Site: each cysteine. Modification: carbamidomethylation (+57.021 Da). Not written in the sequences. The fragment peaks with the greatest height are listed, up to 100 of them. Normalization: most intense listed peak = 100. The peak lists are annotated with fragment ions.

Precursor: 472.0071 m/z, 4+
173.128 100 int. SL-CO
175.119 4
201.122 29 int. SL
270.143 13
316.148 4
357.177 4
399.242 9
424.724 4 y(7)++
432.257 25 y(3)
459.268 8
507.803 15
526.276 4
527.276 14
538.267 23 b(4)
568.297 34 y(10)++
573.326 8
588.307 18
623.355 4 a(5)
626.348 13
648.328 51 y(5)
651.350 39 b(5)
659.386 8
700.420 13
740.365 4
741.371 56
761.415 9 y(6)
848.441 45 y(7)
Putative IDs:
- KFDFLVSSLSITDERK: moderate, 80%
- KFDFIVSSLSITDERK: very low, 10%
I/L variants: identical fragment masses.
Measured neutral mass: 1883.999 Da

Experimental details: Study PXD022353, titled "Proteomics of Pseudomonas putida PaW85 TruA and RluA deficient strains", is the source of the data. The sample analysed here came from Pseudomonas putida KT2440. Recorded for this sample: strain: PaW85 (KT2440 isogenic); material: whole cells; genotype: truA deletion; medium: M9 glucose + casamino acids; time: mid-log phase. The proteins had been digested by trypsin. The mass spectrometer used for acquisition was LTQ Orbitrap XL.